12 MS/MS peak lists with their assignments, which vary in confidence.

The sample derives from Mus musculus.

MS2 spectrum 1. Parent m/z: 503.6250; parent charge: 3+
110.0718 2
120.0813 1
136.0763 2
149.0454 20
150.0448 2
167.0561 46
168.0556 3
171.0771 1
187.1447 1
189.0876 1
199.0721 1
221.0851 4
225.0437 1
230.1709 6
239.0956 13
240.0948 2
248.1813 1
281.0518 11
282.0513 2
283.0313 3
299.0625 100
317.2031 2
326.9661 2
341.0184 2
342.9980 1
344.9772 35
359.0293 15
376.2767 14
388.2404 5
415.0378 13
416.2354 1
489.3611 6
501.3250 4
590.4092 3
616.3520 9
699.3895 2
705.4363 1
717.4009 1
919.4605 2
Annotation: no assignments
Sequence: no reliable match

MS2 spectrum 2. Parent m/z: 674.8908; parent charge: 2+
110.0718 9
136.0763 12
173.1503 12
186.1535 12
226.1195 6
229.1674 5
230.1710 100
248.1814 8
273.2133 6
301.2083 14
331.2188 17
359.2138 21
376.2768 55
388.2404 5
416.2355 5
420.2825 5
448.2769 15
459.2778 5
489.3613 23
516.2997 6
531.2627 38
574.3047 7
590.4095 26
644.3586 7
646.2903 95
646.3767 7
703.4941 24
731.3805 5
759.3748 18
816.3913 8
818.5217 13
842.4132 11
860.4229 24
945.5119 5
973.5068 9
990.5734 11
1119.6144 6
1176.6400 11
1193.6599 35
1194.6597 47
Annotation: 376.2768 [y1], 489.3613 [y2], 590.4095 [y3], 703.4941 [y4], 818.5217 [y5], 531.2627 [b2], 646.2903 [b3], 759.3748 [b4], 860.4229 [b5], 973.5068 [b6], 842.4132 [b5-H2O], 731.3805 [a4], 945.5119 [a6], 230.1710 [tag ion]
Sequence: [TMT6plex]-N[Deamidated]WDITIK[TMT6plex] - good, 90%

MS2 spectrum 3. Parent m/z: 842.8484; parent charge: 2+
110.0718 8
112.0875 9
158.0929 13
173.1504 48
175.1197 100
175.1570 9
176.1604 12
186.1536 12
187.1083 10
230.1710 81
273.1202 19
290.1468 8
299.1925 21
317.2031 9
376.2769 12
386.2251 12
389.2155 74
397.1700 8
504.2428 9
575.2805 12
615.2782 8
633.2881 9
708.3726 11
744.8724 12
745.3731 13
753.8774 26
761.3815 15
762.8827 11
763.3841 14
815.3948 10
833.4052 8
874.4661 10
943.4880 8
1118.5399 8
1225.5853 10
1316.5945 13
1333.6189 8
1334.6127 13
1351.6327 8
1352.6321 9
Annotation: 175.1197 [y1], 290.1468 [y2], 389.2155 [y3], 504.2428 [y4], 575.2805 [y5], 761.3815 [y7], 874.4661 [y8], 397.1700 [b1], 158.0929 [y1-NH3], 273.1202 [y2-NH3], 943.4880 [y9-H3PO4], 386.2251 [b2-H3PO4], 187.1083 [int SV], 112.0875 [imm. R-NH3], 230.1710 [tag ion]
Sequence: [TMT6plex]-S[Phospho]SC[Carbamidomethyl]S[Phospho]LSVADVDR - tentative, 60%; else [TMT6plex]-SS[Phospho]C[Carbamidomethyl]S[Phospho]LSVADVDR - speculative, 30%

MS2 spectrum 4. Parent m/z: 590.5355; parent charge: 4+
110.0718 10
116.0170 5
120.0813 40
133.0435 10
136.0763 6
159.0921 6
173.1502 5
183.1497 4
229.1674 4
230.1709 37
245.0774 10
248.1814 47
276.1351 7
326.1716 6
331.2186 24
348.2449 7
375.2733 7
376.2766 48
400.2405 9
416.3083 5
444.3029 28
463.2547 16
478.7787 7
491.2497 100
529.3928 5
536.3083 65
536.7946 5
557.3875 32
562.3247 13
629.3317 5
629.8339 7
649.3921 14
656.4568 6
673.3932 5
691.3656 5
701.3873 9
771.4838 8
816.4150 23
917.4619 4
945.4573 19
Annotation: 376.2766 [y1], 536.3083 [y2], 649.3921 [y3], 331.2186 [b1], 491.2497 [b2], 701.3873 [b4], 816.4150 [b5], 945.4573 [b6], 463.2547 [a2], 673.3932 [a4], 917.4619 [a6], 245.0774 [int DE], 276.1351 [int FQ], 326.1716 [int PLD], 120.0813 [imm. F], 133.0435 [imm. C(cam)], 230.1709 [tag ion]
Sequence: [TMT6plex]-TC[Carbamidomethyl]PLDEFQC[Carbamidomethyl]N[Deamidated]NTLC[Carbamidomethyl]K[TMT6plex] - tentative, 40%; else [TMT6plex]-TC[Carbamidomethyl]PLDEFQC[Carbamidomethyl]NN[Deamidated]TLC[Carbamidomethyl]K[TMT6plex] - speculative, 35%; else [TMT6plex]-TC[Carbamidomethyl]PLDEFQ[Deamidated]C[Carbamidomethyl]NNTLC[Carbamidomethyl]K[TMT6plex] - speculative, 20%

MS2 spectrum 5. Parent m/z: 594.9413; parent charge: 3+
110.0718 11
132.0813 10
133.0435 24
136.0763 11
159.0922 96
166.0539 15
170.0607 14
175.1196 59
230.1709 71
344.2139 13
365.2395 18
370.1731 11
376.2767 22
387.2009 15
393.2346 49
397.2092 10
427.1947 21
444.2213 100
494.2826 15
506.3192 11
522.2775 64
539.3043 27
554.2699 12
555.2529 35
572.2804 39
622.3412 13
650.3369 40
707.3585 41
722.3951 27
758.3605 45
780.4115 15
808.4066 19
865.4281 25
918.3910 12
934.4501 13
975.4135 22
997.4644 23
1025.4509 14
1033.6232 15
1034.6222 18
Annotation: 175.1196 [y1], 387.2009 [y3], 444.2213 [y4], 572.2804 [y5], 758.3605 [y6], 918.3910 [y7], 975.4135 [y8], 393.2346 [b1], 522.2775 [b2], 650.3369 [b3], 707.3585 [b4], 808.4066 [b5], 865.4281 [b6], 1025.4509 [b7], 370.1731 [y3-NH3], 427.1947 [y4-NH3], 555.2529 [y5-NH3], 365.2395 [a1], 494.2826 [a2], 622.3412 [a3], 780.4115 [a5], 997.4644 [a7], 133.0435 [imm. C(cam)], 136.0763 [imm. Y], 159.0922 [imm. W], 230.1709 [tag ion]
Sequence: [TMT6plex]-YEQGTGC[Carbamidomethyl]WQGPN[Deamidated]R - firm, 99%

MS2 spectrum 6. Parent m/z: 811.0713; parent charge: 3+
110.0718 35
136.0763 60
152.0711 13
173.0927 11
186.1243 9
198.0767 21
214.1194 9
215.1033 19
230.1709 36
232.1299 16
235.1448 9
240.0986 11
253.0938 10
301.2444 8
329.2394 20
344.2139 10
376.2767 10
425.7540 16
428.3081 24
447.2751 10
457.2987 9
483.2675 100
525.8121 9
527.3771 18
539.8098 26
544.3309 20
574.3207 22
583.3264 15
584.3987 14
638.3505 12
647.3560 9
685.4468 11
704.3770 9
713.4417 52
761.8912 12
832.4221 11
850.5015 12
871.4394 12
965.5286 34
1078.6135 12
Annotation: no assignments
Sequence: no peptide assigned

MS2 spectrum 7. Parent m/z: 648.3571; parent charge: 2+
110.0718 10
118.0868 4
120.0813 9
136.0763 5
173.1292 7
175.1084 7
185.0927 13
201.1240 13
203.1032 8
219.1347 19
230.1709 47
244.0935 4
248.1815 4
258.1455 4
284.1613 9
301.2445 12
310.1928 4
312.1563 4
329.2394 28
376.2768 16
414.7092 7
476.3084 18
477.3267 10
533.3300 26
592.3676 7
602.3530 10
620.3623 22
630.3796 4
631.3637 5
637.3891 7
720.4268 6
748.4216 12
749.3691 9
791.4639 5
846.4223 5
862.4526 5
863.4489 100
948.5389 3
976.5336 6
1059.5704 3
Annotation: no assignments
Sequence: unknown

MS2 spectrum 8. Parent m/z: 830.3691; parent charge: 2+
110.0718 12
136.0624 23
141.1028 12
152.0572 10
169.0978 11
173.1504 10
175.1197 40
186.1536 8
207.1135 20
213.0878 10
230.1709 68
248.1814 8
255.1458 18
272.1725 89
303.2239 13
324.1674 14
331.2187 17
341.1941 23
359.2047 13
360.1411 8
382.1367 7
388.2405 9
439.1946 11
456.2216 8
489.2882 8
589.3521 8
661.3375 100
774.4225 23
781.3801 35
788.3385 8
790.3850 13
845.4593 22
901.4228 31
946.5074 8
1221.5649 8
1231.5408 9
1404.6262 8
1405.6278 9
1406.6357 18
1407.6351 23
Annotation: 175.1197 [y1], 272.1725 [y2], 331.2187 [b1], 388.2405 [b2], 489.2882 [b3], 661.3375 [b5], 774.4225 [b6], 845.4593 [b7], 946.5074 [b8], 1221.5649 [b10], 255.1458 [y2-NH3], 341.1941 [y3-H3PO4], 456.2216 [y4-H3PO4], 788.3385 [y7-H3PO4], 901.4228 [y8-H3PO4], 1231.5408 [y12-H3PO4], 303.2239 [a1], 781.3801 [prec-H3PO4++], 230.1709 [tag ion]
Sequence: [TMT6plex]-TGTGDIATC[Carbamidomethyl]DS[Phospho]PR - firm, 99%

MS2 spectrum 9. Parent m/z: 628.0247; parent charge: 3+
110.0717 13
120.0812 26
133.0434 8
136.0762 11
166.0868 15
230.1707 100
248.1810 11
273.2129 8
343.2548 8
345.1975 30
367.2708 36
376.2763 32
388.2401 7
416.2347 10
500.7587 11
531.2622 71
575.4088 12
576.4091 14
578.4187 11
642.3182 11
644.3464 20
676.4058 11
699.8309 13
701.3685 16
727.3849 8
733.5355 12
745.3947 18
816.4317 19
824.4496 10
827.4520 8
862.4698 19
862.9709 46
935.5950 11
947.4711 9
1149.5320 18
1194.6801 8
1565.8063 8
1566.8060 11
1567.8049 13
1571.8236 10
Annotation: 376.2763 [y1], 733.5355 [y2], 367.2708 [y2++], 935.5950 [y4], 676.4058 [y8++], 345.1975 [b1], 416.2347 [b2], 531.2622 [b3], 644.3464 [b4], 745.3947 [b5], 816.4317 [b6], 947.4711 [b7], 1149.5320 [b9], 727.3849 [b5-H2O], 388.2401 [a2], 230.1707 [tag ion]
Sequence: [TMT6plex]-DAN[Deamidated]LTAMSDK[TMT6plex]K[TMT6plex] - firm, 99%

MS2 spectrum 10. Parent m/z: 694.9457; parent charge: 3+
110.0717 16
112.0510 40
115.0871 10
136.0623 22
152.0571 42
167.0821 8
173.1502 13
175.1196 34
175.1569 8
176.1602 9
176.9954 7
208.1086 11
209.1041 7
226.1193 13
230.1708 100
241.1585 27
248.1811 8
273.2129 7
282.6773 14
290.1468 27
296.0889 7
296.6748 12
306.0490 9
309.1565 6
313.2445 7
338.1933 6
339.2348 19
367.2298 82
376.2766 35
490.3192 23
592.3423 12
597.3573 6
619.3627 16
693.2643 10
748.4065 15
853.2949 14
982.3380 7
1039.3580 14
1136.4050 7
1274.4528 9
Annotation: 175.1196 [y1], 290.1468 [y2], 693.2643 [y5], 853.2949 [y6], 982.3380 [y7], 1039.3580 [y8], 1136.4050 [y9], 367.2298 [b1], 592.3423 [b3], 296.6748 [b3++], 338.1933 [b4-H3PO4++], 339.2348 [a1], 110.0717 [imm. H], 230.1708 [tag ion]
Sequence: [TMT6plex]-HPQT[Phospho]SSPGEC[Carbamidomethyl]C[Carbamidomethyl]QDDR - tentative, 60%; else [TMT6plex]-HPQTSS[Phospho]PGEC[Carbamidomethyl]C[Carbamidomethyl]QDDR - speculative, 25%; else [TMT6plex]-HPQTS[Phospho]SPGEC[Carbamidomethyl]C[Carbamidomethyl]QDDR - speculative, 10%

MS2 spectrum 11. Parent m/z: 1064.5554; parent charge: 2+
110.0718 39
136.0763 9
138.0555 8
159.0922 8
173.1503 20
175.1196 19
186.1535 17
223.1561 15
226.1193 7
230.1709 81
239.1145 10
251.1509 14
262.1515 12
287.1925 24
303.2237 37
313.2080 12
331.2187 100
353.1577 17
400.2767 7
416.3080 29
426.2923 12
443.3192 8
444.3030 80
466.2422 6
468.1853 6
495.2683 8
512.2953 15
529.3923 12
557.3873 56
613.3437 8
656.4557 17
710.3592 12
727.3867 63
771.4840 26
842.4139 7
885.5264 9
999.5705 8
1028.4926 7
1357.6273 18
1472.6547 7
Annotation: 175.1196 [y1], 262.1515 [y2], 512.2953 [y4], 613.3437 [y5], 727.3867 [y6], 842.4139 [y7], 1028.4926 [y8], 1357.6273 [y11], 1472.6547 [y12], 331.2187 [b1], 444.3030 [b2], 557.3873 [b3], 656.4557 [b4], 771.4840 [b5], 885.5264 [b6], 999.5705 [b7], 495.2683 [y4-NH3], 710.3592 [y6-NH3], 426.2923 [b2-H2O], 303.2237 [a1], 416.3080 [a2], 529.3923 [a3], 223.1561 [int HI-CO], 239.1145 [int TH], 251.1509 [int HI], 353.1577 [int NTH], 466.2422 [int NTHI], 468.1853 [int N[Deamidated]NTH], 110.0718 [imm. H], 159.0922 [imm. W], 230.1709 [tag ion]
Sequence: [TMT6plex]-TILVDNNTWN[Deamidated]NTHISR - firm, 99%

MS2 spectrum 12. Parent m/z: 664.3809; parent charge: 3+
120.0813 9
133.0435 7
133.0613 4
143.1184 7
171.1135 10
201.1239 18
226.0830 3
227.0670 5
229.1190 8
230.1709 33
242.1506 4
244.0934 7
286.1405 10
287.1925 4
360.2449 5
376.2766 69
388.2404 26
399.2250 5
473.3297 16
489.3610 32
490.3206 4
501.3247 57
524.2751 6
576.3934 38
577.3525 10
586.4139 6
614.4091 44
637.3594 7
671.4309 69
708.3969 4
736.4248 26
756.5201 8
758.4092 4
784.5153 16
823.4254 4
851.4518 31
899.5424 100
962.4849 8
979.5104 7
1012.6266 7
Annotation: 376.2766 [y1], 489.3610 [y2], 576.3934 [y3], 736.4248 [y4], 851.4518 [y5], 979.5104 [y6], 287.1925 [b1], 388.2404 [b2], 501.3247 [b3], 614.4091 [b4], 671.4309 [b5], 784.5153 [b6], 899.5424 [b7], 1012.6266 [b8], 962.4849 [y6-NH3], 360.2449 [a2], 473.3297 [a3], 586.4139 [a4], 756.5201 [a6], 143.1184 [int LG-CO], 171.1135 [int LG], 201.1239 [int SL], 229.1190 [int LD], 242.1506 [int LQ], 244.0934 [int QN[Deamidated]], 286.1405 [int GLD], 399.2250 [int LGLD], 133.0435 [imm. C(cam)], 230.1709 [tag ion]
Sequence: [TMT6plex]-GTILGLDLQN[Deamidated]C[Carbamidomethyl]SLK[TMT6plex] - firm, 98%